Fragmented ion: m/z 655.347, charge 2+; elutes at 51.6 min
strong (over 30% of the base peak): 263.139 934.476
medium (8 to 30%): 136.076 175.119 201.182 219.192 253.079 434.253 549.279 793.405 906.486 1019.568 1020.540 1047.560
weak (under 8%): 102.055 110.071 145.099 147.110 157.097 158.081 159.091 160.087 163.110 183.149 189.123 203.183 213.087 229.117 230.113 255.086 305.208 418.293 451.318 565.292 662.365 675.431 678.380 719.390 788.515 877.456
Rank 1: [iTRAQ8plex]-EDLGTGGLPF (confidence 99%)
Modifications: an iTRAQ 8-plex tag on the N-terminus
Monoisotopic mass: 1308.6868 Da
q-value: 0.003
Protein match: Putative trimeric intracellular cation channel type A (C7M84_015734, A0A3R7LWC0)
Protein positions: 36-45
Protein's organism: Penaeus vannamei
Termini: one end was not made by the enzyme
Order not fixed by the main ion series: T5-G6, P9-F10
Peak annotations: 263.139 y(2), 434.253 b(1), 549.279 b(2), 662.365 b(3), 719.390 b(4), 877.456 b(6), 934.476 b(7), 1047.560 b(8), 906.486 a(7), 1019.568 a(8), 229.117 internal DL, 102.055 imm. E

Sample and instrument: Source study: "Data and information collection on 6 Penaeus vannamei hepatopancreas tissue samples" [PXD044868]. Organism(s): Penaeus vannamei. The sample: material: hepatopancreas; treatment: white spot syndrome virus infection; time: 12 h post infection. For digestion, trypsin was used. Mass spectrometer used: Q Exactive HF.